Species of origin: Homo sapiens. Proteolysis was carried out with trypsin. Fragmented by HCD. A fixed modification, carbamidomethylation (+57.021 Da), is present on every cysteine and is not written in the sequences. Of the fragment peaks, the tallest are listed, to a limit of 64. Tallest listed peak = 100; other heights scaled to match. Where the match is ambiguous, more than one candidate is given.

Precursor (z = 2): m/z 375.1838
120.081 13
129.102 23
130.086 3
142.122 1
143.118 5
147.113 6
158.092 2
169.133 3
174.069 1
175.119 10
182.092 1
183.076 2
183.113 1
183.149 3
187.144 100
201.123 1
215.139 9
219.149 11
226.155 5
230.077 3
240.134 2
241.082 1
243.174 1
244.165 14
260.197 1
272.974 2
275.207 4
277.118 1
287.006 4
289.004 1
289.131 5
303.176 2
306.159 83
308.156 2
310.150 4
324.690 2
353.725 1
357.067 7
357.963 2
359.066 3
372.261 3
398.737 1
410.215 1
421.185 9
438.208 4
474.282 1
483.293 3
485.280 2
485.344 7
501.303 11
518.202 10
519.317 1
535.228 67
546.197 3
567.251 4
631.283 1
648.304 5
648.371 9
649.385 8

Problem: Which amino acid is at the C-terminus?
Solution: Arginine (R).

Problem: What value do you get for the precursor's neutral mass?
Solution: A neutral mass of 748.353 Da follows from (m/z − 1.00728) × 2.

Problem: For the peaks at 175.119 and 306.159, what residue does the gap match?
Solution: The distance between the peaks is 131.040, which fits the residue mass of methionine (M), 131.040.

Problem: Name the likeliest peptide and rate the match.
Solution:
* TLNDMR - very high, 98%

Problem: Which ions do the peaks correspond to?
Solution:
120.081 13 none
129.102 23 none
130.086 3 none
142.122 1 none
143.118 5 none
147.113 6 none
158.092 2 y1-NH3+
169.133 3 none
174.069 1 none
175.119 10 y1+
182.092 1 none
183.076 2 none
183.113 1 none
183.149 3 none
187.144 100 a2+
201.123 1 none
215.139 9 b2+
219.149 11 none
226.155 5 none
230.077 3 internal ND
240.134 2 none
241.082 1 none
243.174 1 none
244.165 14 none
260.197 1 none
272.974 2 none
275.207 4 none
277.118 1 none
287.006 4 none
289.004 1 none
289.131 5 y2-NH3+
303.176 2 none
306.159 83 y2+
308.156 2 none
310.150 4 none
324.690 2 none
353.725 1 none
357.067 7 none
357.963 2 none
359.066 3 none
372.261 3 none
398.737 1 none
410.215 1 none
421.185 9 y3+
438.208 4 none
474.282 1 none
483.293 3 none
485.280 2 none
485.344 7 none
501.303 11 none
518.202 10 y4-NH3+
519.317 1 none
535.228 67 y4+
546.197 3 none
567.251 4 none
631.283 1 y5-NH3+
648.304 5 none
648.371 9 none
649.385 8 none

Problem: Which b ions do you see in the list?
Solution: b2.

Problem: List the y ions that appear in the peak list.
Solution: y1, y2, y3 and y4.

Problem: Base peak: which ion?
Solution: It is a2+ at m/z 187.144: the first 2 residues (TL), charge 1+, minus CO.

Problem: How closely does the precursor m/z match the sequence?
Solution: Since the calculated m/z is 375.1842, the error works out to -1.0 ppm.